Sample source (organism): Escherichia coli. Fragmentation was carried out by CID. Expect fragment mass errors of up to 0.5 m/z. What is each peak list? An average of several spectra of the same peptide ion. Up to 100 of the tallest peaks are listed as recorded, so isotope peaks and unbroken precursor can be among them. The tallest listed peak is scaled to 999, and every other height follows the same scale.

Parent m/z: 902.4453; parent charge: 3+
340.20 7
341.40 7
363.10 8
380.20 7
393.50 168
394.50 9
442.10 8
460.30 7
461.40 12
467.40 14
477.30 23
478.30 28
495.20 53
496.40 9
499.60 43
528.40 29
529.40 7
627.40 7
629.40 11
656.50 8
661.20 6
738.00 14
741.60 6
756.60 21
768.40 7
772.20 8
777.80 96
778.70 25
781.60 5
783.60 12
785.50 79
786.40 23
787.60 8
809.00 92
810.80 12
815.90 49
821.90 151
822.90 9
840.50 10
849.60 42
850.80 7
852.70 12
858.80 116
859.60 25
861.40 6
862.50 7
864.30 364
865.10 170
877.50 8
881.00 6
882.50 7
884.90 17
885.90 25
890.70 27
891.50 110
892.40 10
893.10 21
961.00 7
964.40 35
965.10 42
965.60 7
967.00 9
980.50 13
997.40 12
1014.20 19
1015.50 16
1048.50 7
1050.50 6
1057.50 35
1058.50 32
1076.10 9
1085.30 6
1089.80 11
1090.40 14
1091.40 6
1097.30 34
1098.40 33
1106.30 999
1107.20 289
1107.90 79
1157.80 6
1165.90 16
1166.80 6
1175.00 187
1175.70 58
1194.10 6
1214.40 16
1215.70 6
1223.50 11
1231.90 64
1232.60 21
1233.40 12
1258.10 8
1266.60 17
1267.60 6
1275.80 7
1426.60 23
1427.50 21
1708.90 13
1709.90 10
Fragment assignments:
- y20++, 1106.30
- y23+++, 864.30
- y21++, 1175.00
- y7++, 393.50
- y22+++, 821.90
- y21-H2O+++ or y21-NH3+++, 777.80
- y7, 785.50
- y22++, 1231.90
- b4, 495.20
- y19++, 1057.50
- y17++, 964.40
- y5, 528.40
- b4-NH3, 478.30
- b4-H2O, 477.30
- y7 isotope, 786.40
- y14++, 756.60
- b4 isotope, 496.40
- y5 isotope, 529.40
Top candidate: DKNHPSVVMWSIANEPDTRPQGAR (prob. 99%)
Modifications: none | Chemical formula: C115H181N37O37S | Calculated monoisotopic mass: 2704.3140 Da | Bond coverage: 9 of 23 | Protein: Beta-glucuronidase (uidA, P05804) | Location: 399-422 | Species: Escherichia coli